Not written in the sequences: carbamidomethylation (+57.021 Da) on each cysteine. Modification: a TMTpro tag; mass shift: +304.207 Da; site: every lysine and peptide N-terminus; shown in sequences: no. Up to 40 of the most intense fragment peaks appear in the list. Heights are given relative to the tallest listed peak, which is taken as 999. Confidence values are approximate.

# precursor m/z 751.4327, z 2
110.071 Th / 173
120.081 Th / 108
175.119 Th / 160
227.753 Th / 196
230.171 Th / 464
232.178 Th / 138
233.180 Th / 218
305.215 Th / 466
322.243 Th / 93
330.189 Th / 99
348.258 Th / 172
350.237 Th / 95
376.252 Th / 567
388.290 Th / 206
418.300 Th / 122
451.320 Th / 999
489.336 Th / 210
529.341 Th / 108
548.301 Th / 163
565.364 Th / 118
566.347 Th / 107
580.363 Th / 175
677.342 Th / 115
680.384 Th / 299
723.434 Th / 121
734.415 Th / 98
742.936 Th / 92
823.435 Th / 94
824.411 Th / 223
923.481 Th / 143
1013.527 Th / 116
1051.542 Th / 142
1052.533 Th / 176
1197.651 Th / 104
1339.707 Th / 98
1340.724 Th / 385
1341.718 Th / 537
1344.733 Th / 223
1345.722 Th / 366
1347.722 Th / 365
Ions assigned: {"305.215": "intact tag", "348.258": "a1", "376.252": "b1", "451.320": "y1", "489.336": "b2", "566.347": "y2", "823.435": "b5", "1013.527": "y6", "1051.542": "b7"}
Peptide: AICSSIDK
Reliability: 98%
Molecular formula: C52[13C]14H114N12[15N]4O20S; Calculated monoisotopic mass: 1500.8467 Da; Precursor mass error: +2.8 ppm; Share of listed intensity explained: 32%; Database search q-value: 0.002; Protein: Histidine--tRNA ligase, mitochondrial (HARS2, P49590); Neutral mass: 1500.851 Da; Stretches of unproven order: C3-S5

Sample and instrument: Sample species: Homo sapiens. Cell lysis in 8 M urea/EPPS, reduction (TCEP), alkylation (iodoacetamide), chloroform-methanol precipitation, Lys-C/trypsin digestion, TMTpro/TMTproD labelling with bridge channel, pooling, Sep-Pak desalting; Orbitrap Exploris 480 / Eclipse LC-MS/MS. Recorded for this sample: material: cells. Cleaved with trypsin. Ion dissociation was performed by HCD.